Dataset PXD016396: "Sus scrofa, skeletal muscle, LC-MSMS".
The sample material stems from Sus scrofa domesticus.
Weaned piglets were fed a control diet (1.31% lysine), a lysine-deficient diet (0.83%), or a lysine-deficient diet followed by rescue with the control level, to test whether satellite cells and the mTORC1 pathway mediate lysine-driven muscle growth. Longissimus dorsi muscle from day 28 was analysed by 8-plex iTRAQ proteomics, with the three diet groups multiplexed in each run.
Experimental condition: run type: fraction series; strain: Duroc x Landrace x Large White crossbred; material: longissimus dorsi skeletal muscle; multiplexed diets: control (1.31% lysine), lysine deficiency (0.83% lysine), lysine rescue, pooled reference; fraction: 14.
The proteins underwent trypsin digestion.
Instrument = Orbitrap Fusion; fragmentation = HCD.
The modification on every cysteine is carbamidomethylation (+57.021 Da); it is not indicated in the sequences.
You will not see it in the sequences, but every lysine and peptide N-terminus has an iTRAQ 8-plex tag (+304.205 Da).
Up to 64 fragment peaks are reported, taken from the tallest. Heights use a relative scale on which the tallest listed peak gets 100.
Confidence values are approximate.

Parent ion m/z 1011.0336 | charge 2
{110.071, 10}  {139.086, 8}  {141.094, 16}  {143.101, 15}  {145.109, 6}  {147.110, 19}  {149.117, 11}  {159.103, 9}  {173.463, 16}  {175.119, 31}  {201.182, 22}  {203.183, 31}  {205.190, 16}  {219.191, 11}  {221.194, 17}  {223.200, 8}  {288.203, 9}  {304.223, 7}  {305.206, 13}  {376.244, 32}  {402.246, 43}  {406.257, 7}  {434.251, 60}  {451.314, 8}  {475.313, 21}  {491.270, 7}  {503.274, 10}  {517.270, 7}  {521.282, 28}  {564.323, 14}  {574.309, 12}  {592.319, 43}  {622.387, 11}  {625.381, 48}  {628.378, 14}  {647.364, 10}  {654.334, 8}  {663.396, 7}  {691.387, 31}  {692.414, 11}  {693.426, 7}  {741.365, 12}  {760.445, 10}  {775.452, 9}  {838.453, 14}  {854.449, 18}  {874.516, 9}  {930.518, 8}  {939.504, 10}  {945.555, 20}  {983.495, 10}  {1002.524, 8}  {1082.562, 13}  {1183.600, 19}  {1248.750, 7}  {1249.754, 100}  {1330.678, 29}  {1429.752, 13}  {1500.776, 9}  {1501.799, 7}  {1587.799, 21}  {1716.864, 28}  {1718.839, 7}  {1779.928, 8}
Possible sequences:
1. ESAVFTVELSHDNIR (0.99)
Modified residues: only the fixed ones; Molecular formula: C81[13C]7H141N24[15N]O29; Precursor error: -0.3 ppm; Backbone bonds with an ion: 14 of 14; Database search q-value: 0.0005; Measured neutral mass: 2020.053 Da; Residues the ladder does not order: none
Fragment matches:
ion	m/z
b1	434.25
b3	592.32
y3	402.25
b4	691.39
y1	175.12
y11	1330.68
b2	521.28
b13-NH3	1716.86
y14	1587.80
y10	1183.60
y7	854.45
a3	564.32
b5	838.45
y12	1429.75
y9	1082.56
b3-H2O	574.31
y6	741.37
immonium H	110.07
y8	983.50
b6	939.50
b2-H2O	503.27
y13	1500.78
y2	288.20
y5	654.33
prec-NH3^2+	1002.52
a4	663.40
y4	517.27
a1	406.26